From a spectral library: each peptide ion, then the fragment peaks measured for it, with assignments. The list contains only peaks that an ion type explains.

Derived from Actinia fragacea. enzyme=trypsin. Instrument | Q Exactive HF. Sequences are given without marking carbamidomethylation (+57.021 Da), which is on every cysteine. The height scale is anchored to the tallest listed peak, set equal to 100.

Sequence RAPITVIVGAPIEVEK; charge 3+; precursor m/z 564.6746
<pre>
(102.055,12%) immonium E
(129.102,24%) y1-H2O
(130.086,6%) y1-NH3
(147.112,12%) y1
(157.097,7%) int(VG)
(173.128,16%) int(TV-CO)
(183.149,12%) int(PI-CO)
(185.164,17%) int(VI-CO)
(201.123,6%) int(TV)
(211.143,8%) int(PI)
(213.159,8%) int(VI)
(215.138,6%) int(IT)
(243.133,5%) int(IE)
(261.163,7%) b5-H2O^2+
(276.154,5%) y2
(310.696,14%) b6-H2O^2+
(319.702,6%) b6^2+
(340.186,16%) int(PIE)
(357.704,12%) y6^2+
(375.222,11%) y3
(376.245,7%) b7^2+
(439.254,11%) int(PIEV)
(504.264,11%) y4
(521.317,31%) b5-H2O
(539.327,34%) b5
(568.294,6%) int(PIEVE)
(610.401,23%) a6
(638.396,100%) b6
(714.400,44%) y6
(723.484,21%) a7
(751.479,49%) b7
(785.437,11%) y7
(842.458,61%) y8
(941.527,24%) y9
</pre>
Estimated confidence: very high

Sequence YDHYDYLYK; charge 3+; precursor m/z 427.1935
<pre>
(110.071,11%) immonium H
(129.102,34%) y1-H2O
(130.086,14%) y1-NH3
(136.075,100%) immonium Y
(147.112,25%) y1
(251.102,3%) a2
(292.165,4%) y2-H2O
(310.175,19%) y2
(416.156,10%) b3
(423.261,4%) y3
(442.160,3%) int(YDY)
(531.182,7%) int(DHYD)
(558.752,3%) y8^2+
(586.321,3%) y4
(694.243,11%) b5
(864.409,4%) y6
</pre>
Estimated confidence: very high

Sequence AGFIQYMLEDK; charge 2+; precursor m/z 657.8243
<pre>
(101.071,6%) a2
(102.055,6%) immonium E
(104.053,5%) immonium M
(120.081,100%) immonium F
(129.066,4%) b2
(129.102,10%) y1-H2O
(130.086,4%) y1-NH3
(136.075,4%) immonium Y
(147.112,9%) y1
(177.102,3%) int(GF-CO)
(205.096,3%) int(GF)
(217.081,3%) int(ED-CO)
(233.164,15%) int(FI-CO)
(242.149,8%) int(IQ)
(243.133,4%) int(LE)
(245.076,5%) int(ED)
(261.159,3%) int(FI)
(262.139,16%) y2
(276.133,43%) b3
(292.128,5%) int(QY)
(295.110,5%) int(YM)
(358.159,13%) int(LED)
(361.222,11%) a4
(373.170,10%) y3-H2O
(389.217,7%) b4
(391.181,10%) y3
(405.211,3%) int(IQY)
(423.167,5%) int(QYM)
(504.265,18%) y4
(635.304,17%) y5
(798.367,38%) y6
(908.415,9%) y7-H2O
(909.399,27%) y7-NH3
(926.425,32%) y7
(1039.509,18%) y8
(1243.597,3%) y10
</pre>
Estimated confidence: very high